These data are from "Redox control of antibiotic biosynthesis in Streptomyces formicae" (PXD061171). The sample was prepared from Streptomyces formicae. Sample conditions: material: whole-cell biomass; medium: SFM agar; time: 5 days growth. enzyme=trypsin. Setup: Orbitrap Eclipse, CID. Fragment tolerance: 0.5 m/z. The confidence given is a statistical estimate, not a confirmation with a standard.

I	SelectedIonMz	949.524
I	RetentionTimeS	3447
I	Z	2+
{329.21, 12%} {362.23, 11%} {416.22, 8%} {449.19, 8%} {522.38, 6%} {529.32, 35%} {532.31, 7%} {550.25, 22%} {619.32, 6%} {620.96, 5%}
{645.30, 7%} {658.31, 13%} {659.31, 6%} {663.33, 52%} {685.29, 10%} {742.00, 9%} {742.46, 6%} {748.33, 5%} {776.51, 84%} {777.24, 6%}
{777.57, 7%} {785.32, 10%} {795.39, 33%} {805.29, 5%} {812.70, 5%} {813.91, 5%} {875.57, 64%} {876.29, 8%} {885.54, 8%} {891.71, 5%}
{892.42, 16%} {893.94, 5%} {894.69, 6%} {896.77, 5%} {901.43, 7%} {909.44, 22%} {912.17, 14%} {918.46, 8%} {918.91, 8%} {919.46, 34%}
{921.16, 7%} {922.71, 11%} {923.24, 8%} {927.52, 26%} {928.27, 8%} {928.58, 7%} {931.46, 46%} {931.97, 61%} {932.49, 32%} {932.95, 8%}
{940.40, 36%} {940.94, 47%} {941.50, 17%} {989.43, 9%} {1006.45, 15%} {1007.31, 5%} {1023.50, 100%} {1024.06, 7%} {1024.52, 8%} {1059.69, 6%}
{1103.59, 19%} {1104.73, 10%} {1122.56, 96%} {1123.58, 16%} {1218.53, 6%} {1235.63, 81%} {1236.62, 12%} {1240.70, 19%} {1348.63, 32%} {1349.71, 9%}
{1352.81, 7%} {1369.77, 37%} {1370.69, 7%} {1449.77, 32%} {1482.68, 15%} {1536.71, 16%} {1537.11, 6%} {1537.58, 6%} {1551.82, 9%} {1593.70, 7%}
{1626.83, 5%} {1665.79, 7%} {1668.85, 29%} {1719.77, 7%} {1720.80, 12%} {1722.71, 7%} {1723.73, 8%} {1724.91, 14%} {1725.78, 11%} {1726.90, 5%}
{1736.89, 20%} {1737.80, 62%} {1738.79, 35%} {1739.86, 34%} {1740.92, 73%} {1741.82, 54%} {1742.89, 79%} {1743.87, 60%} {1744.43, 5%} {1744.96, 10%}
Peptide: [TMTpro]-GSTLLVNNHELSGPR
Reliability: very strong, 99%
Modifications: a TMTpro tag on the N-terminus
Explained intensity: 50%
Bond coverage: 13 of 14
Protein: Secreted protein (KY5_1819c, A0A291Q5S1)
Position in protein: 110-124
Protein's organism: Streptomyces formicae
Order not shown by the fragments: P14-R15
What each peak is:
m/z 329.21: y(3)
m/z 362.23: b(1)
m/z 416.22: y(4)
m/z 449.19: b(2)
m/z 522.38: a(3)
m/z 529.32: y(5)
m/z 532.31: b(3)-H2O
m/z 550.25: b(3)
m/z 645.30: b(4)-H2O
m/z 658.31: y(6)
m/z 659.31: y(6) isotope
m/z 663.33: b(4)
m/z 742.00: b(11)++
m/z 776.51: b(5)
m/z 795.39: y(7)
m/z 813.91: b(13)++
m/z 875.57: b(6)
m/z 892.42: y(8)-NH3
m/z 909.44: y(8)
m/z 940.94: precursor-H2O++
m/z 1006.45: y(9)-NH3
m/z 1007.31: y(9)-NH3 isotope
m/z 1023.50: y(9)
m/z 1103.59: b(8)
m/z 1104.73: b(8) isotope
m/z 1122.56: y(10)
m/z 1123.58: y(10) isotope
m/z 1218.53: y(11)-NH3
m/z 1235.63: y(11)
m/z 1236.62: y(11) isotope
m/z 1240.70: b(9)
m/z 1348.63: y(12)
m/z 1349.71: y(12) isotope
m/z 1352.81: b(10)-NH3
m/z 1369.77: b(10)
m/z 1370.69: b(10) isotope
m/z 1449.77: y(13)
m/z 1482.68: b(11)
m/z 1536.71: y(14)
m/z 1551.82: b(12)-H2O
m/z 1626.83: b(13)